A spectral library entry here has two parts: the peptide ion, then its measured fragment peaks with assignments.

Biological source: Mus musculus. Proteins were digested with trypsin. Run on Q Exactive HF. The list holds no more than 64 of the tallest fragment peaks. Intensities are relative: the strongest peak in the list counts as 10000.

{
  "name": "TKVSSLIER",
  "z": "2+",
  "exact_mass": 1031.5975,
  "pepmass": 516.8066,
  "peaks": [[101.071,411],[102.055,323,"immonium E"],[110.071,827],[120.081,720],[129.102,10000],[130.087,590],[136.075,617],[147.112,1173],[158.092,355,"y1-NH3"],[159.076,404],[169.133,305],[173.128,435],[175.118,2097,"y1"],[183.149,278],[185.128,466],[185.164,3137],[186.123,284],[187.144,612],[197.128,320],[201.123,287],[209.926,278],[212.139,645,"b2-H2O"],[213.123,228,"b2-NH3"],[213.159,981],[215.138,564],[216.097,1014],[230.149,2164,"b2"],[239.095,295],[240.133,362],[244.165,817],[256.166,435],[258.144,462],[260.197,287],[272.170,462],[287.171,477],[288.202,1043],[311.208,414,"b3-H2O"],[315.166,260],[329.218,1073,"b3"],[347.226,253],[400.266,1310],[417.247,262,"y3"],[453.767,303],[466.283,440,"y8^2"],[511.279,335],[530.327,254,"y4"],[537.324,911],[589.329,368],[617.360,715,"y5"],[617.837,611],[650.412,543],[656.401,276],[668.360,862],[673.352,341],[674.363,323],[704.392,4651,"y6"],[721.450,424],[785.453,364,"y7-H2O"],[801.482,283],[803.461,6362,"y7"],[835.496,531],[836.484,278],[906.520,568],[1021.549,873]]
}
Reliability: 99%